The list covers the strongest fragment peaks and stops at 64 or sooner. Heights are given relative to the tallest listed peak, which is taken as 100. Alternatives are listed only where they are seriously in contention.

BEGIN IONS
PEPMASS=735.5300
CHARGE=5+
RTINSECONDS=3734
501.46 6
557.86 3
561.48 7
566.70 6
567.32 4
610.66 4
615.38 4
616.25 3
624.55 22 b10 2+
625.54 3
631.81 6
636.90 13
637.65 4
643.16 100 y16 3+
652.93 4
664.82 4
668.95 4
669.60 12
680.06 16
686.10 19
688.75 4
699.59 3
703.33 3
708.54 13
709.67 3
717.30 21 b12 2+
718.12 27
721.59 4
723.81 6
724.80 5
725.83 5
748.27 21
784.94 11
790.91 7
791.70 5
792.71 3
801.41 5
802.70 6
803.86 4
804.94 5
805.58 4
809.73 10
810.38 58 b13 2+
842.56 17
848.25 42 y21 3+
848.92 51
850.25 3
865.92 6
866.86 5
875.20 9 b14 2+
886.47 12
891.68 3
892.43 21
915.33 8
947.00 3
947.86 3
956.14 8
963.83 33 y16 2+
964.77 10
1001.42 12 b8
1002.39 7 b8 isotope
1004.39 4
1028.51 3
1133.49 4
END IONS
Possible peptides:
1. KPDDWDDEMDGEWEPPQIDNPEYKGEWKPK: very likely, 90%
Monoisotopic mass: 3672.5991 Da
Explained intensity: 41%
Cleavages seen: 6 of 29
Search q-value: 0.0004
Measured neutral mass: 3672.614 Da

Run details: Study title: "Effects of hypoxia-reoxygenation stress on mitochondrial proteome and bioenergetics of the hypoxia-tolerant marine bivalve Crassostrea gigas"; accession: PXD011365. The specimen is from Magallana gigas. Digestion: trypsin. Dissociation method: CID. Fragments were measured at unit resolution, so match them within 0.5 m/z.